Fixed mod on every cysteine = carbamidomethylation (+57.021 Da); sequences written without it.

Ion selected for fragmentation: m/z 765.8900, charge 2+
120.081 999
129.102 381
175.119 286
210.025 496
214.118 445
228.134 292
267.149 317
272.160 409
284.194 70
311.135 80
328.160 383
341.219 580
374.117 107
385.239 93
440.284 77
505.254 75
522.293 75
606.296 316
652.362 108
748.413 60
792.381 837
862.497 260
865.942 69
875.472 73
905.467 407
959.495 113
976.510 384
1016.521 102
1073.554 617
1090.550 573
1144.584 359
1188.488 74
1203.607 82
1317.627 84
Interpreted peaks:
mz,ion
175.119,y(1)
214.118,b(2)
228.134,internal NL
311.135,b(3)-NH3
328.160,b(3)
505.254,y(4)
606.296,y(5)
792.381,y(6)
905.467,y(7)
976.510,y(8)
1090.550,y(9)
Peptide matches:
#1 VNNLNAIWTMQAR [0.90]
PTMs: none
Chemical formula: C66H107N21O19S
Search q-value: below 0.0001
Source protein: Histidine kinase/HSP90-like ATPase domain-containing protein (hsp-75, Q2L6Y6)
Position in protein: 248-260
Protein's organism: Caenorhabditis elegans
Order not shown by the fragments: V1-N2, M10-A12

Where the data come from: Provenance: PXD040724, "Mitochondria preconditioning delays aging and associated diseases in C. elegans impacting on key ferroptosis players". The sample comes from Caenorhabditis elegans. Experimental condition: material: whole worms; extract: tryptic digest of worm lysate. Digest: trypsin. The mass spectrometer used for acquisition was Q Exactive.